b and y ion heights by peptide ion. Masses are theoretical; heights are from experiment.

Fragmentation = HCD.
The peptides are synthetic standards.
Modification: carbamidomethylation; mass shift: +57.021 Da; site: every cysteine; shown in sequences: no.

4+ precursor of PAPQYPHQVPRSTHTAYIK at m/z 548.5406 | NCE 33
147.113 31 y(1)
169.097 55 b(2)
260.197 15 y(2)
394.208 2 b(4)
423.260 10 y(3)
460.225 5 b(8)++
494.297 4 y(4)
513.279 13 y(13)+++
532.939 2 b(14)+++
545.630 12 y(14)+++
557.272 6 b(5)
558.285 9 b(10)++
587.322 10 y(10)++
590.301 4 b(16)+++
595.345 6 y(5)
599.985 4 y(15)+++
636.857 9 y(11)++
642.671 2 y(16)+++
675.022 64 y(17)+++
679.852 4 b(12)++
682.350 2 b(18)+++
698.701 10 y(18)+++
700.886 17 y(12)++
769.415 25 y(13)++
817.942 100 y(14)++
899.473 46 y(15)++
963.503 10 y(16)++
1173.637 5 y(10)

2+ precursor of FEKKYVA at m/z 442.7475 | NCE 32
189.123 33 y(2)
277.118 44 b(2)
348.689 27 b(5)++
352.187 9 y(3)
369.213 11 y(6)++
398.224 45 b(6)++
405.213 12 b(3)
480.282 45 y(4)
533.308 25 b(4)
608.377 100 y(5)
696.372 72 b(5)
737.419 39 y(6)
795.440 10 b(6)

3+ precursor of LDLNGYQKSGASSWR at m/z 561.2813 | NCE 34
175.119 24 y(1)
229.118 48 b(2)
268.135 3 y(4)++
342.202 4 b(3)
361.198 7 y(2)
439.728 12 y(8)++
448.230 11 y(3)
503.757 6 y(9)++
535.262 28 y(4)
585.289 13 y(10)++
606.299 16 y(5)
613.799 38 y(11)++
661.323 2 b(13)++
663.321 53 y(6)
670.821 50 y(12)++
727.363 44 y(13)++
750.353 100 y(7)
784.876 44 y(14)++
878.448 47 y(8)
1006.506 28 y(9)
1169.570 4 y(10)
1226.591 5 y(11)
1340.634 1 y(12)